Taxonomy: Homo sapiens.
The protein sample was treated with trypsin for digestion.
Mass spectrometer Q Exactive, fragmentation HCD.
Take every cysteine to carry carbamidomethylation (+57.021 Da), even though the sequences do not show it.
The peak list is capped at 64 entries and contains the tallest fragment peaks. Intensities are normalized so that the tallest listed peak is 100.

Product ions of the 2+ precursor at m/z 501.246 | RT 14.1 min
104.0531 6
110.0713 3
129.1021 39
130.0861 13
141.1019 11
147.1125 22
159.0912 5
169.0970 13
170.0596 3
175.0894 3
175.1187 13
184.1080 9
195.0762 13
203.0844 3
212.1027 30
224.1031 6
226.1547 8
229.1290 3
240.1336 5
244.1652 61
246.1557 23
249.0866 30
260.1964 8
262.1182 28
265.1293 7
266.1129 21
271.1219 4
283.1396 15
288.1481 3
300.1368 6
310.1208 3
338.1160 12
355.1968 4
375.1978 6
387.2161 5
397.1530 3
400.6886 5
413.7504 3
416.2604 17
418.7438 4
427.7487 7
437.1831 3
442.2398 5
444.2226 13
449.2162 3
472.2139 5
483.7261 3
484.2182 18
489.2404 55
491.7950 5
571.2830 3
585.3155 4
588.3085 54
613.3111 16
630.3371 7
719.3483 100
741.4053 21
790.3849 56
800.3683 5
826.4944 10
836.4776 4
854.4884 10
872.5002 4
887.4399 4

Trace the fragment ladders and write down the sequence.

From precursor m/z 501.246 and charge 2+, the neutral mass comes to 1000.477 Da.

y ladder, starting at 19.018 for water plus a proton, read from the C-terminus:
y1 175.1187: +156.1009 = R
y2 246.1557: +71.0370 = A
y3 375.1978: +129.0421 = E
y4 489.2404: +114.0426 = N
y5 588.3085: +99.0681 = V
y6 719.3483: +131.0398 = M
y7 790.3849: +71.0366 = A
y8 887.4399: +97.0550 = P
MH+ exceeds the last y ion by 114.04, corresponding to N

Here is the b series, read from the N-terminus and starting from a proton (1.007):
b2 212.1027: +211.0954 = maybe N + P; order not shown
b3 283.1396: +71.0369 = A

We match the spectrum to NPAMVNEAR, calculated mass 1000.476 Da.

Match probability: 0.99
Peak labels:
y1 175.12
y2 246.16
y3 375.20
y4 489.24
y5 588.31
y6 719.35
y7 790.38
y8 887.44
y8++ 444.22
b2 212.10
b3 283.14
y2-NH3 229.13
y4-NH3 472.21
y5-NH3 571.28
b2-NH3 195.08
b3-H2O 265.13
b3-NH3 266.11
b4-NH3 397.15
a2 184.11
internal PA-CO 141.10
internal PA 169.10
internal AM-CO 175.09
internal AM 203.08
internal PAM 300.14
immonium M 104.05